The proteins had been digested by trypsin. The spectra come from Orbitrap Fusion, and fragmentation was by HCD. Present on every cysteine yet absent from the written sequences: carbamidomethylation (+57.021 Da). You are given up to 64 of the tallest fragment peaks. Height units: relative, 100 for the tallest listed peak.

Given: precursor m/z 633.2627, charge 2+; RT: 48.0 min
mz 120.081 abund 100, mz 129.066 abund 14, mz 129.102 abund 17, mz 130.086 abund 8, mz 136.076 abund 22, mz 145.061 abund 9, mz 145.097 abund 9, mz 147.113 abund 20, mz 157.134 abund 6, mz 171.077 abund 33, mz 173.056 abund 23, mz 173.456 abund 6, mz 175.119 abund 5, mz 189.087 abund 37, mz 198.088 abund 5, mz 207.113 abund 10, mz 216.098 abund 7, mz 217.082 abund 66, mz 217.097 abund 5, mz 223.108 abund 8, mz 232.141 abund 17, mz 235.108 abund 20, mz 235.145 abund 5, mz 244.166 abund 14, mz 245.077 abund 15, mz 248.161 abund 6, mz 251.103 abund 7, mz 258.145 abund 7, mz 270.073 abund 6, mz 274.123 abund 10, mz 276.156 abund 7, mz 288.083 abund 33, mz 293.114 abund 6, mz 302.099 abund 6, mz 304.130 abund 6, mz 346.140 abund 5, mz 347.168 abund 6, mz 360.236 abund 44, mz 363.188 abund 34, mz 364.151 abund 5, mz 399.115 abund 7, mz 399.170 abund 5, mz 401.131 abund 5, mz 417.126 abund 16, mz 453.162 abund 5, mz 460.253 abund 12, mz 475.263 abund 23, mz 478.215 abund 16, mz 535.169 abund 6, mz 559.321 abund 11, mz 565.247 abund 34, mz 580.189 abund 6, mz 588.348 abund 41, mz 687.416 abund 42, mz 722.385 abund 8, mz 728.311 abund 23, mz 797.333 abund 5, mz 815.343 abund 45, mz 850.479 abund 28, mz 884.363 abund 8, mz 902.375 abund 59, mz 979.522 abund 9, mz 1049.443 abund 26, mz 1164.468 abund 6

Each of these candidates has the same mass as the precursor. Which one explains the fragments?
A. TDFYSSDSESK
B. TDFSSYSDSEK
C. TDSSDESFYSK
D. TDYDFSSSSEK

Answer: B

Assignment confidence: 99%
What each peak is: 147.113 (y1), 276.156 (y2), 363.188 (y3), 478.215 (y4), 565.247 (y5), 728.311 (y6), 815.343 (y7), 902.375 (y8), 1049.443 (y9), 1164.468 (y10), 217.082 (b2), 364.151 (b3), 129.102 (y1-H2O), 130.086 (y1-NH3), 258.145 (y2-H2O), 274.123 (y5-H2O(2+)), 797.333 (y7-H2O), 399.170 (y7-H2O(2+)), 884.363 (y8-H2O), 346.140 (b3-H2O), 189.087 (a2), 207.113 (int FS-CO), 217.097 (int FS-H2O), 223.108 (int SY-CO), 235.108 (int FS), 251.103 (int SY), 453.162 (int SYSD), 120.081 (imm(F)), 136.076 (imm(Y))